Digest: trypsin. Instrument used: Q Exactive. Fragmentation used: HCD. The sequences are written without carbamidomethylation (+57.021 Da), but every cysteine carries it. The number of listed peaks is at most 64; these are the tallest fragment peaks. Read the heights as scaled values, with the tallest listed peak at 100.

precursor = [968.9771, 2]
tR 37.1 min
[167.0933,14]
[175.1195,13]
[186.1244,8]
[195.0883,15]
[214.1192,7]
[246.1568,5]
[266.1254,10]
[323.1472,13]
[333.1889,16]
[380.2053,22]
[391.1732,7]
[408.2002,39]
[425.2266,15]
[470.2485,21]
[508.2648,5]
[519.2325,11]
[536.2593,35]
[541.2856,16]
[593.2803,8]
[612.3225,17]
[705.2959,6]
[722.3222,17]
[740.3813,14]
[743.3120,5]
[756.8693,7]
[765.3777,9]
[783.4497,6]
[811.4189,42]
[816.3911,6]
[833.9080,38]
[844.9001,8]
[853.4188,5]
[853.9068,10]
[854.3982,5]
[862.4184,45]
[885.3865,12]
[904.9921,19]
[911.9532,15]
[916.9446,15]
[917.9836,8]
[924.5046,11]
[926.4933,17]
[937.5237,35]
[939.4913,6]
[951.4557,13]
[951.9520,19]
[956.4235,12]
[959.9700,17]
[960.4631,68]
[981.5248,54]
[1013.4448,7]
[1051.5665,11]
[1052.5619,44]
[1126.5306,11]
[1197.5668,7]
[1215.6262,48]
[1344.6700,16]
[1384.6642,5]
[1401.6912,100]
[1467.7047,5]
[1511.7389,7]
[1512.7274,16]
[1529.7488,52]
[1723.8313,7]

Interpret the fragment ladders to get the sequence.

The neutral mass of the precursor (m/z 968.9771, 2+) is 1935.940 Da.

We read the y series from the C-terminus, starting from water plus a proton (19.018):
y1 175.1195: +156.1017 = R
y2 246.1568: +71.0373 = A
y3 333.1889: +87.0321 = S
y4 470.2485: +137.0596 = H
y5 541.2856: +71.0371 = A
y6 612.3225: +71.0369 = A
y7 740.3813: +128.0588 = Q
y8 811.4189: +71.0376 = A
y9 924.5046: +113.0857 = L/I
y10 981.5248: +57.0202 = G
y11 1052.5619: +71.0371 = A
y12 1215.6262: +163.0643 = Y
y13 1344.6700: +129.0438 = E
y14 1401.6912: +57.0212 = G
y15 1529.7488: +128.0576 = Q
y17 1723.8313: +194.0825 = possibly G + H
Last y -> MH+ (whole peptide): 213.12 = possibly G + R, or N + V

With a proton (1.007) as the starting point, the b ladder from the N-terminus reads:
b2 214.1192: +213.1119 = possibly G + R, or N + V
b4 408.2002: +194.0810 = possibly G + H
b5 536.2593: +128.0591 = Q
b6 593.2803: +57.0210 = G
b7 722.3222: +129.0419 = E
b8 885.3865: +163.0643 = Y
b9 956.4235: +71.0370 = A
b10 1013.4448: +57.0213 = G
b11 1126.5306: +113.0858 = L/I
b12 1197.5668: +71.0362 = A
b? 1467.7047: +270.1379 = possibly N + R

The steps fix <213.1119><194.0810>QGEYAGLAQAAHSAR, where a mass stands for residues that they leave open. Mass does not tell L from I, so L stands for either.

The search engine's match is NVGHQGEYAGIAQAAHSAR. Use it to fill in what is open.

The gap of 213.1119 is NV, calculated 213.111.
The gap of 194.0810 is GH, calculated 194.080.
Its calculated mass is 1935.930 Da, and the precursor gives 1935.940.

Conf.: 99%
Fragment annotation: 167.0933: internal GH-CO, 175.1195: y1, 186.1244: a2, 195.0883: internal GH, 214.1192: b2, 246.1568: y2, 266.1254: internal HQ, 323.1472: internal GHQ, 333.1889: y3, 380.2053: a4, 391.1732: b4-NH3, 408.2002: b4, 470.2485: y4, 508.2648: a5, 519.2325: b5-NH3, 536.2593: b5, 541.2856: y5, 593.2803: b6, 612.3225: y6, 705.2959: b7-NH3, 722.3222: b7, 740.3813: y7, 756.8693: y15-NH3++, 765.3777: y15++, 811.4189: y8, 833.9080: y16++, 853.4188: y17-H2O++, 853.9068: y17-NH3++, 862.4184: y17++, 885.3865: b8, 911.9532: y18++, 924.5046: y9, 956.4235: b9, 959.9700: parent-H2O++, 960.4631: parent-NH3++, 981.5248: y10, 1013.4448: b10, 1052.5619: y11, 1126.5306: b11, 1197.5668: b12, 1215.6262: y12, 1344.6700: y13, 1384.6642: y14-NH3, 1401.6912: y14, 1467.7047: b15, 1511.7389: y15-H2O, 1512.7274: y15-NH3, 1529.7488: y15, 1723.8313: y17